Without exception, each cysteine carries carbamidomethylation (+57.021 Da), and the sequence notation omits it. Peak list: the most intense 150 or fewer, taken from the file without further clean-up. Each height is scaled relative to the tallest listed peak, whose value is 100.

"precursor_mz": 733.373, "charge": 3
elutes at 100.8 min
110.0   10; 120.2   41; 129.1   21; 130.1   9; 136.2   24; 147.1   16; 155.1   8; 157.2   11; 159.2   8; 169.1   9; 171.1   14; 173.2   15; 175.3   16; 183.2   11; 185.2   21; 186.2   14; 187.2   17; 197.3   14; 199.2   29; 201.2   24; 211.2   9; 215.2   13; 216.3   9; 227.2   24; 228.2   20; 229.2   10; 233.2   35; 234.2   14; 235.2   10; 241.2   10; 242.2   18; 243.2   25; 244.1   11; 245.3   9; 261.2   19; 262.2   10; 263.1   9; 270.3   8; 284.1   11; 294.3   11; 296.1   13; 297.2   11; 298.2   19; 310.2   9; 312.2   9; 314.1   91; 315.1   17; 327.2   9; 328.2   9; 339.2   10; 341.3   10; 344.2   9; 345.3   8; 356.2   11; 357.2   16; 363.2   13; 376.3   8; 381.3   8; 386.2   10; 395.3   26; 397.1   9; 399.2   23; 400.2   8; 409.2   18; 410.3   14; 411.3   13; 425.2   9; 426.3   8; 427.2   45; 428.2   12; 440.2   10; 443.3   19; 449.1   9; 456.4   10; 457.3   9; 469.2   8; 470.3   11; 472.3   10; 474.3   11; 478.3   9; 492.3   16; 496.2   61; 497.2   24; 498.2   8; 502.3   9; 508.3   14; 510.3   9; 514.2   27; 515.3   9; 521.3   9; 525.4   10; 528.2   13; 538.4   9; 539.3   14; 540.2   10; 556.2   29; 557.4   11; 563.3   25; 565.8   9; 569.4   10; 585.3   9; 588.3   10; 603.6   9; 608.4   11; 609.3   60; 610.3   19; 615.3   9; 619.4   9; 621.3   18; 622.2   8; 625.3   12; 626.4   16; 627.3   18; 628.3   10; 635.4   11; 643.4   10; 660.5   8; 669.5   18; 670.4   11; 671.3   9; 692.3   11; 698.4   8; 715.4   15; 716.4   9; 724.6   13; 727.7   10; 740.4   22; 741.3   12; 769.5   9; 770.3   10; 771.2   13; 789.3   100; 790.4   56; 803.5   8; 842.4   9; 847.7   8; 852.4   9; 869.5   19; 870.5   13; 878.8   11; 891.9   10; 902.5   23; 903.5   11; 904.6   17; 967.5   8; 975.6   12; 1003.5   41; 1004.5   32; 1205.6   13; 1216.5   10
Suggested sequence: [Delta:H(2)C(2)]-DGDISILELNVTLPEAEESK
Posterior probability: 85%
Mods: an acetaldehyde adduct on the N-terminus
Monoisotopic mass: 2197.1002 Da
Matched intensity: 35%
Backbone bonds with an ion: 16 of 19
Order not shown by the fragments: D1-D3, N10-V11
Fragment ions: 129.1 -> y1-H2O, 147.1 -> y1, 234.2 -> y2, 314.1 -> b3, 363.2 -> y3, 427.2 -> b4, 428.2 -> b4 isotope, 492.3 -> y4, 496.2 -> b5-H2O, 497.2 -> b5-H2O isotope, 514.2 -> b5, 515.3 -> b5 isotope, 563.3 -> y5, 609.3 -> y11++ or b6-H2O, 627.3 -> b6, 628.3 -> b6 isotope, 692.3 -> y6, 740.4 -> b7, 741.3 -> b7 isotope, 789.3 -> y7, 790.4 -> y7 isotope, 869.5 -> b8, 870.5 -> b8 isotope, 902.5 -> y8, 903.5 -> y8 isotope, 1003.5 -> y9, 1004.5 -> y9 isotope, 1216.5 -> y11

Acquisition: The digest was prepared with trypsin. MS used: Orbitrap Fusion Lumos. Fragment m/z values are accurate only to about 0.5.